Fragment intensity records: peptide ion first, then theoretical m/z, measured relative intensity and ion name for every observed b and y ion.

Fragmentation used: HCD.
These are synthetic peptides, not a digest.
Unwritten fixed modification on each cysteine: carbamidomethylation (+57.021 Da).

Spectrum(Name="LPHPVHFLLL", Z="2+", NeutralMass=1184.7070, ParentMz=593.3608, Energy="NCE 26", Mz=np.array([132.102, 211.144, 245.186, 348.203, 414.729, 471.271, 488.292, 527.813, 536.819, 681.383, 828.452, 838.519, 941.536, 975.577]), intensity=np.array([0.09, 0.07, 0.31, 0.21, 0.61, 1.00, 0.73, 0.75, 0.22, 0.12, 0.18, 0.23, 0.41, 0.11]), annotation=["y1+", "b2+", "y2+", "b3+", "b7++", "b8++", "y8++", "b9++", "y9++", "b6+", "b7+", "y7+", "b8+", "y8+"])

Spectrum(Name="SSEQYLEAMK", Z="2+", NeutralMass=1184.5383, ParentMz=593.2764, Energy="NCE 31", Mz=np.array([147.113, 175.071, 278.153, 304.114, 349.190, 377.694, 432.173, 478.233, 591.317, 595.236, 754.380, 882.439, 1011.482]), intensity=np.array([0.29, 0.30, 0.21, 0.09, 0.43, 0.03, 0.08, 0.44, 0.50, 0.07, 1.00, 0.54, 0.41]), annotation=["y1+", "b2+", "y2+", "b3+", "y3+", "y6++", "b4+", "y4+", "y5+", "b5+", "y6+", "y7+", "y8+"])

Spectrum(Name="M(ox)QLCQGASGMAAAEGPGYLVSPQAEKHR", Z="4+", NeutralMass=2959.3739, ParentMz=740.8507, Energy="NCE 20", Mz=np.array([175.119, 214.122, 276.101, 312.178, 389.185, 494.600, 580.301, 582.828, 603.980, 627.659, 664.359, 690.346, 719.357, 734.296, 769.907, 805.333, 834.429, 869.947, 892.365, 905.466, 940.984, 949.387, 1006.505, 1035.015, 1078.531, 1080.427, 1151.464, 1222.501]), intensity=np.array([0.04, 0.02, 0.05, 0.03, 0.04, 0.06, 0.06, 0.03, 0.06, 0.05, 0.04, 0.04, 0.13, 0.04, 1.00, 0.13, 0.64, 0.82, 0.05, 0.74, 0.33, 0.21, 0.11, 0.04, 0.05, 0.07, 0.07, 0.03]), annotation=["y1+", "y5+++", "b2+", "y2+", "b3+", "y13+++", "y16+++", "y10++", "y17+++", "y18+++", "y11++", "y20+++", "y21+++", "b6+", "y14++", "b7+", "y15++", "y16++", "b8+", "y17++", "y18++", "b9+", "y19++", "y20++", "y21++", "b10+", "b11+", "b12+"])

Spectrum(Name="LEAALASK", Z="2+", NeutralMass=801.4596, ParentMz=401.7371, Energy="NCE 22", Mz=np.array([147.113, 234.145, 243.134, 280.674, 305.182, 314.171, 345.195, 385.208, 418.266, 489.303, 498.292, 560.340, 569.329, 689.383]), intensity=np.array([0.01, 0.04, 0.44, 0.01, 0.05, 0.05, 0.01, 0.01, 0.05, 0.10, 0.01, 1.00, 0.01, 0.33]), annotation=["y1+", "y2+", "b2+", "y6++", "y3+", "b3+", "y7++", "b4+", "y4+", "y5+", "b5+", "y6+", "b6+", "y7+"])

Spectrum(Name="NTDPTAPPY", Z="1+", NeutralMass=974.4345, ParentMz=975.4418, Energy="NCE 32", Mz=np.array([182.081, 216.098, 279.134, 331.125, 376.187, 428.178, 447.224, 529.225, 600.262, 645.324, 697.315]), intensity=np.array([0.01, 0.04, 0.29, 0.02, 1.00, 0.03, 0.02, 0.01, 0.06, 0.02, 0.01]), annotation=["y1+", "b2+", "y2+", "b3+", "y3+", "b4+", "y4+", "b5+", "b6+", "y6+", "b7+"])

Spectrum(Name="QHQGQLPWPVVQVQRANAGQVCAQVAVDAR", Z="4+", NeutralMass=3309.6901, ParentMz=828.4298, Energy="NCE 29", Mz=np.array([175.119, 246.156, 361.183, 460.251, 488.243, 531.289, 586.304, 630.357, 635.838, 692.347, 699.036, 758.416, 789.400, 813.431, 828.089, 894.454, 956.992, 975.480, 989.483, 1021.021, 1022.521, 1048.051, 1070.556, 1072.532, 1088.552, 1112.080, 1120.090, 1161.614, 1168.616]), intensity=np.array([0.27, 0.64, 0.18, 0.22, 0.14, 0.86, 0.22, 0.68, 0.19, 0.48, 0.16, 0.45, 0.18, 0.16, 0.46, 0.23, 0.26, 0.58, 1.00, 0.27, 0.24, 0.19, 0.55, 0.17, 0.36, 0.50, 0.35, 0.34, 0.68]), annotation=["y1+", "y2+", "y3+", "y4+", "b8++", "y5+", "b10++", "y6+", "b11++", "b6+", "b19+++", "y7+", "b7+", "b14++", "b22+++", "b24+++", "y18++", "b8+", "y9+", "y19++", "b28+++", "b19++", "y20++", "b9+", "y10+", "b20++", "y21++", "b21++", "y22++"])

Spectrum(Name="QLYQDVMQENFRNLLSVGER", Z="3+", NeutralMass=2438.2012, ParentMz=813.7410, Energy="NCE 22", Mz=np.array([175.119, 242.150, 405.213, 522.301, 547.283, 595.836, 652.857, 660.367, 717.378, 781.408, 846.928, 896.462, 953.976, 1018.005, 1099.537]), intensity=np.array([0.15, 0.56, 0.31, 0.09, 0.16, 0.10, 0.15, 0.21, 0.38, 0.66, 0.98, 0.39, 0.81, 0.39, 1.00]), annotation=["y1+", "b2+", "b3+", "y9++", "y5+", "y10++", "y11++", "y6+", "y12++", "y13++", "y14++", "y15++", "y16++", "y17++", "y18++"])

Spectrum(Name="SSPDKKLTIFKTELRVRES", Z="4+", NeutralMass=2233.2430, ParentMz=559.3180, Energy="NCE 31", Mz=np.array([106.050, 175.071, 272.124, 373.213, 373.216, 378.716, 380.227, 422.238, 444.749, 459.933, 490.262, 493.616, 495.272, 559.316, 559.320, 574.009, 616.707, 632.854, 643.341, 655.049, 687.400, 689.396, 716.411, 738.409, 739.920, 756.425, 796.462, 857.473, 860.509, 924.557, 982.070]), intensity=np.array([0.02, 0.17, 0.01, 0.01, 0.01, 0.01, 0.19, 0.03, 0.01, 0.02, 0.01, 0.03, 0.06, 1.00, 1.00, 0.03, 0.13, 0.22, 0.01, 0.07, 0.50, 0.08, 0.02, 0.03, 0.07, 0.01, 0.07, 0.01, 0.05, 0.02, 0.01]), annotation=["y1+", "b2+", "b3+", "b10+++", "y9+++", "b7++", "y6++", "y10+++", "y7++", "y11+++", "y4+", "y12+++", "y8++", "b10++", "y9++", "y14+++", "y15+++", "y10++", "b6+", "y16+++", "y17+++", "y11++", "y18+++", "b13++", "y12++", "b7+", "y13++", "b8+", "y14++", "y15++", "y16++"])

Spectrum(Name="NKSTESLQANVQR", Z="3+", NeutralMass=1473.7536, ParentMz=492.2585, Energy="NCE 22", Mz=np.array([175.119, 201.627, 243.145, 258.648, 303.178, 324.153, 358.196, 380.695, 402.246, 414.738, 431.225, 444.725, 480.243, 516.289, 537.265, 560.267, 586.799, 587.326, 616.815, 647.299, 715.385, 760.384, 888.442, 959.479]), intensity=np.array([0.07, 0.01, 0.05, 0.02, 0.18, 0.07, 0.21, 0.15, 0.15, 0.07, 0.04, 0.26, 0.14, 0.41, 0.05, 0.13, 0.03, 1.00, 0.02, 0.58, 0.62, 0.35, 0.11, 0.03]), annotation=["y1+", "y3++", "b2+", "y4++", "y2+", "b6++", "y6++", "b7++", "y3+", "y7++", "b4+", "b8++", "b9++", "y4+", "b10++", "b5+", "b11++", "y5+", "y11++", "b6+", "y6+", "b7+", "b8+", "b9+"])

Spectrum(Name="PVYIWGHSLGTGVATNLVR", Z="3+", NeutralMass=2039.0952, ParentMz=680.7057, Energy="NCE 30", Mz=np.array([175.119, 197.128, 360.192, 427.221, 470.737, 501.314, 527.279, 602.362, 634.825, 662.870, 673.399, 691.381, 716.377, 772.468, 784.421, 829.489, 840.963, 922.494, 930.537, 972.029, 987.558, 1100.642, 1187.674, 1268.642]), intensity=np.array([0.14, 1.00, 0.44, 0.12, 0.27, 0.11, 0.13, 0.30, 0.14, 0.19, 0.77, 0.27, 0.13, 0.21, 0.40, 0.35, 0.23, 0.92, 0.17, 0.27, 0.59, 0.17, 0.22, 0.14]), annotation=["y1+", "b2+", "b3+", "b7++", "b8++", "y4+", "b9++", "y5+", "b12++", "y13++", "y6+", "y14++", "b6+", "y7+", "y15++", "y8+", "y16++", "y17++", "y9+", "y18++", "y10+", "y11+", "y12+", "b12+"])